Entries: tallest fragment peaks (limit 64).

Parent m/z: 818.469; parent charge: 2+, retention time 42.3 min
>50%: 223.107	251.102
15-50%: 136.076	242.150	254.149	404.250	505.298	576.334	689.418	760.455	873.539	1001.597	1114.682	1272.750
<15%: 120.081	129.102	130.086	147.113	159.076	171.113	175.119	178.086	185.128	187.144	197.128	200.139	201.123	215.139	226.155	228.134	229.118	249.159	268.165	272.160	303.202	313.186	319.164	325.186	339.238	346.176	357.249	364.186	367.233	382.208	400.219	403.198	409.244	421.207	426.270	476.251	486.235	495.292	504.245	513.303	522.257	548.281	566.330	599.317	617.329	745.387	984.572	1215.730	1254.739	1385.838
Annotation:
147.113	y1 +K
303.202	y3 +GV
404.250	y4 +T
505.298	y5 +T
576.334	y6 +A
689.418	y7 +I
760.455	y8 +A
873.539	y9 +I
1001.597	y10 +Q
1114.682	y11 +L
1215.730	y12 +T
1272.750	y13 +G
1385.838	y14 +L
251.102	b2 +SY
364.186	b3 +L
421.207	b4 +G
522.257	b5 +T
129.102	y1-H2O
130.086	y1-NH3
984.572	y10-NH3
1254.739	y13-H2O
346.176	b3-H2O
403.198	b4-H2O
504.245	b5-H2O
617.329	b6-H2O
745.387	b7-H2O
223.107	a2
159.076	internal GT
171.113	internal LG
185.128	internal IA
187.144	internal TL-CO
197.128	internal TL-H2O
215.139	internal TL
242.150	internal LQ
254.149	internal LGT-H2O
272.160	internal LGT
313.186	internal QIA
400.219	internal GTLQ
426.270	internal LQIA
136.076	immonium Y
Match: SYLGTLQIAIATTGVK (confident)
Theoretical neutral mass: 1634.9243 Da | Bonds covered: 13 of 15 | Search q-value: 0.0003 | Order taken from the database: S1-Y2, G14-V15

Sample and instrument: enzyme=trypsin. MS2 spectra: HCD, acquired on Q Exactive.